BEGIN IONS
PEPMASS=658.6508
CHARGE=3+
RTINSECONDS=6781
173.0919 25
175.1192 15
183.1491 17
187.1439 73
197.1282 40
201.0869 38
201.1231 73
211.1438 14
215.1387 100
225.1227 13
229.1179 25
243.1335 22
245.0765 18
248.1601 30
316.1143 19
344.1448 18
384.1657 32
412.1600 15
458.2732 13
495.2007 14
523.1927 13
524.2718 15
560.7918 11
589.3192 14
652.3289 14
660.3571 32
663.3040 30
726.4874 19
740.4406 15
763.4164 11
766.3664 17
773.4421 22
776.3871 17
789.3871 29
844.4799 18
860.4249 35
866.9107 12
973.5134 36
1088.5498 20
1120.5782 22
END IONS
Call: ELAEAN(-nh3)GWFLAHQFETK
Estimated probability: 70%
Neutral mass: 1972.931 Da
Fragment matches:
- 215.1387: a2+
- 225.1227: b2-H2O+
- 243.1335: b2+
- 248.1601: y2+
- 412.1600: int. AN(-nh3)GW
- 524.2718: y4+
- 560.7918: y9++
- 652.3289: y5+
- 766.3664: y13++
- 789.3871: y6+
- 860.4249: y7+
- 973.5134: y8+
- 1120.5782: y9+

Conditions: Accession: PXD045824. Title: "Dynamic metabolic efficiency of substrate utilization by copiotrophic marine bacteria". Species listed for the study: Alteromonas macleodii and Ruegeria pomeroyi DSS-3. Sample conditions: strain: DSS-3; material: cells; medium: acetate. For digestion, trypsin was used. MS instrument: Orbitrap Fusion.